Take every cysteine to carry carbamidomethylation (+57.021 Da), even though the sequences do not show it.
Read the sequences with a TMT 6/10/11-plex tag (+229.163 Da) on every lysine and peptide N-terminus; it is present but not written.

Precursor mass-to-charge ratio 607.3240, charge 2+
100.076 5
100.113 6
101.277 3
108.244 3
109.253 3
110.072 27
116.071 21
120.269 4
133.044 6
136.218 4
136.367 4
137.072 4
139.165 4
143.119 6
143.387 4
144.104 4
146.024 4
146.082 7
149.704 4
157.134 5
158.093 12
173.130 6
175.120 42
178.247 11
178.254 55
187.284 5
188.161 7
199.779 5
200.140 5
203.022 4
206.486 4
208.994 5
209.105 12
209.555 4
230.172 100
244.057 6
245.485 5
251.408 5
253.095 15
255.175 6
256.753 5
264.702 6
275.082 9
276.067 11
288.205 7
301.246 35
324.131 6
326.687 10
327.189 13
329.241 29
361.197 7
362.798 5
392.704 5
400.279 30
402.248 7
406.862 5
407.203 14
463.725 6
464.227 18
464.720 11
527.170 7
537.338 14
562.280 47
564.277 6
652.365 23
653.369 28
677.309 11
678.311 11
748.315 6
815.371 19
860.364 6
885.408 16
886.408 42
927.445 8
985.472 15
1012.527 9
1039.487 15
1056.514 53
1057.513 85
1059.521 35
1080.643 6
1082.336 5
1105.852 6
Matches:
1. VAHDCNLR (confidence 0.99)
Modified residues: only the fixed ones
Mass error: +8.1 ppm
Intensity explained: 38%
Bond coverage: 7 of 7
Protein: Radical SAM domain protein (Dhaf_4919, B8G0H7)
Protein's organism: Desulfitobacterium hafniense
Ions assigned: 110.072 is H immonium, 133.044 is C(cam) immonium, 158.093 is y1-NH3, 175.120 is y1, 230.172 is tag ion, 288.205 is y2, 301.246 is a1, 324.131 is AHD internal, 326.687 is b4++, 329.241 is b1, 400.279 is b2, 402.248 is y3, 463.725 is b6++, 527.170 is HDCN internal, 537.338 is b3, 562.280 is y4, 652.365 is b4, 677.309 is y5, 885.408 is y7

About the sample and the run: Sample source (organism): Desulfitobacterium hafniense DCB-2. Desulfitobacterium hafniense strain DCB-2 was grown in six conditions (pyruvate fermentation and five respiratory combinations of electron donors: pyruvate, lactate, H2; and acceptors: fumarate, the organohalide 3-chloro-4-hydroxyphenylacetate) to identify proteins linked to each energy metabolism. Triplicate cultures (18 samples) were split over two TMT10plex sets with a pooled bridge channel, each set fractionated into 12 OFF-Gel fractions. Recorded for this sample: strain: DCB-2; material: cells; extract: OFF-Gel peptide fraction; fraction: 09. The digest was prepared with trypsin. Instrument = Orbitrap Fusion Lumos; fragmentation = HCD.